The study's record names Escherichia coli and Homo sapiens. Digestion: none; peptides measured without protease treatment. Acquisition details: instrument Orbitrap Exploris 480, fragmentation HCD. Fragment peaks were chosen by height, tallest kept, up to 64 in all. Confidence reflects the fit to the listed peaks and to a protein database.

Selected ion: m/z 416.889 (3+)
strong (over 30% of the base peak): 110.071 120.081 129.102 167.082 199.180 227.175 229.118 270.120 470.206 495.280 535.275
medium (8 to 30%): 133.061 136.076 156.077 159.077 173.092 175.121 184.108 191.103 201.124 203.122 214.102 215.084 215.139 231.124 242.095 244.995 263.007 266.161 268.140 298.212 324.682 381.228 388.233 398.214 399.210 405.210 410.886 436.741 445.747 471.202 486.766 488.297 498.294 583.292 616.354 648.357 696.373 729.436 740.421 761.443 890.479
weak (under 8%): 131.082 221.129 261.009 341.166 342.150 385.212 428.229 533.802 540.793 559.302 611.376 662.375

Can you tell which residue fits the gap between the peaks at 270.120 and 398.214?
The distance between the peaks is 128.094, which fits the residue mass of lysine (K), 128.095.

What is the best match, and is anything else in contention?
1. QMVEILHKHN (prob. 0.99)

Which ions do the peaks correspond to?
  110.071 Imm-H
  133.061 y1
  199.180 int(IL-CO)
  201.124 int(VE-CO)
  227.175 int(IL)
  229.118 int(VE)
  242.095 b2-H2O
  266.161 int(HK)
  268.140 y4++
  270.120 y2
  324.682 y5++
  341.166 b3-H2O
  342.150 b3-NH3
  381.228 y6++
  398.214 y3
  410.886 precursor-H2O+++
  436.741 y7-H2O++
  445.747 y7++
  470.206 b4-H2O
  486.766 y8-NH3++
  495.280 y8++
  535.275 y4
  583.292 b5-H2O
  648.357 y5
  696.373 b6-H2O
  761.443 y6
  890.479 y7